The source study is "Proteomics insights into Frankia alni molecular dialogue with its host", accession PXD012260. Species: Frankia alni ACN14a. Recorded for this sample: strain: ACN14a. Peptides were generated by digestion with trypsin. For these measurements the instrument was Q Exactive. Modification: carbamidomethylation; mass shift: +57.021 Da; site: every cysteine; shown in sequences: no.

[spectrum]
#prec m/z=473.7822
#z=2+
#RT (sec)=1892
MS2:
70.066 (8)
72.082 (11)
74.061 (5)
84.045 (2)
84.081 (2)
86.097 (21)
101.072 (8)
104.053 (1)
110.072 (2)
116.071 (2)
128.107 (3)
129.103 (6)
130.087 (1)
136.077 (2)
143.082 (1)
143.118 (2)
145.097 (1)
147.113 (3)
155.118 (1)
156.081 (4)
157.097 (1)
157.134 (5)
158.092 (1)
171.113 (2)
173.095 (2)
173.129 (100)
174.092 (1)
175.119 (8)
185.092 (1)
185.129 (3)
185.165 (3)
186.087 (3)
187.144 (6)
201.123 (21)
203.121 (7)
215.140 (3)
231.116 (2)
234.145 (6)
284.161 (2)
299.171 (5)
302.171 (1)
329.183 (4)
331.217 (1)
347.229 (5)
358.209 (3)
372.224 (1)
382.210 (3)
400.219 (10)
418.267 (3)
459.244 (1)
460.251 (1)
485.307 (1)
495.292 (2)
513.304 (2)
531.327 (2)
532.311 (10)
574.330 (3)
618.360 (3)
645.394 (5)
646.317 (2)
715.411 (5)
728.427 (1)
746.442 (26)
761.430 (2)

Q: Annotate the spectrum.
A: 147.11 (y1), 234.15 (y2), 347.23 (y3), 418.27 (y4), 532.31 (y5), 645.39 (y6), 746.44 (y7), 201.12 (b2), 302.17 (b3), 129.10 (y1-H2O), 130.09 (y1-NH3), 728.43 (y7-H2O), 284.16 (b3-H2O), 74.06 (a1), 173.13 (a2), 157.13 (int(AL-CO)), 158.09 (int(NA-CO)), 185.13 (int(AL)), 186.09 (int(NA)), 187.14 (int(TI-CO)), 215.14 (int(TI)), 299.17 (int(INA)), 329.18 (int(TIN)), 400.22 (int(TINA)), 72.08 (imm. V), 84.08 (imm. K-NH3), 86.10 (imm. L/I)

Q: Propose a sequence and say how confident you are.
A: TVTINALSK
Match confidence: 99%

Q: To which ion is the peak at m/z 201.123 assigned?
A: m/z 201.123, ion b2, the first 2 residues (TV), charge 1+.